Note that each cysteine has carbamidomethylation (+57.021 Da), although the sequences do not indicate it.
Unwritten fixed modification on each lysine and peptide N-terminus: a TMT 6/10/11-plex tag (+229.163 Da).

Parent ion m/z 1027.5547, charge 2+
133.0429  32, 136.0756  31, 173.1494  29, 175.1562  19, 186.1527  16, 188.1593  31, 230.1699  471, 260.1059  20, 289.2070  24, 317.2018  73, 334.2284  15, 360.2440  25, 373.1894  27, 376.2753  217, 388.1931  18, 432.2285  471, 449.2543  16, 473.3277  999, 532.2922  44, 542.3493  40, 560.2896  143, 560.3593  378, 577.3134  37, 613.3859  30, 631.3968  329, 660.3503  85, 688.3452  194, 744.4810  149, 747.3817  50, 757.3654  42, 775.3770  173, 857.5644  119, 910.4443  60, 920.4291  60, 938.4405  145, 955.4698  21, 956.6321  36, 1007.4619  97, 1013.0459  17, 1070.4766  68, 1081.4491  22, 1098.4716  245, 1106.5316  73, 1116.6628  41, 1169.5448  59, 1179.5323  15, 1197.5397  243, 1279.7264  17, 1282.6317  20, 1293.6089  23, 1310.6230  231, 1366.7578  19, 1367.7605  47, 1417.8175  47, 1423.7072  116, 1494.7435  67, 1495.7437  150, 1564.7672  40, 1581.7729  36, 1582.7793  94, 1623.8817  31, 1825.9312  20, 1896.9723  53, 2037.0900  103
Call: SDQQSYCVLIASPK
Assignment confidence: secure, 99%
Mods: only the fixed ones
Chemical formula: C84[13C]8H150N20[15N]2O28S
Matched intensity: 85%
Backbone bonds with an ion: 13 of 13
Source protein: ATP-dependent DNA helicase RecG (recG, P64324)
Species: Staphylococcus aureus
Neutral mass: 2053.095 Da
Order not fixed by the main ion series: none
Fragment annotation:
- 473.3277: y2
- 432.2285: b2
- 230.1699: tag ion
- 560.3593: y3
- 631.3968: y4
- 1098.4716: b7
- 1197.5397: b8
- 1310.6230: b9
- 376.2753: y1
- 688.3452: b4
- 775.3770: b5
- 744.4810: y5
- 938.4405: b6
- 560.2896: b3
- 857.5644: y6
- 1423.7072: b10
- 660.3503: a4
- 317.2018: b1
- 1070.4766: a7
- 1494.7435: b11
- 920.4291: b6-H2O
- 910.4443: a6
- 1169.5448: a8
- 747.3817: a5
- 532.2922: a3
- 757.3654: b5-H2O
- 1116.6628: y8
- 542.3493: y3-H2O
- 1581.7729: b12
- 956.6321: y7
- 133.0429: imm. C(cam)
- 136.0756: imm. Y
- 613.3859: y4-H2O
- 373.1894: CVL internal
- 289.2070: a1
- 1081.4491: b7-NH3
- 1282.6317: a9
- 260.1059: CV internal
- 1366.7578: y10
- 1279.7264: y9
- 1179.5323: b8-H2O

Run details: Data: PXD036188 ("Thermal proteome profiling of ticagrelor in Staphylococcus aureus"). Species: Staphylococcus aureus. Protein digestion was performed with trypsin. Data were collected on Q Exactive.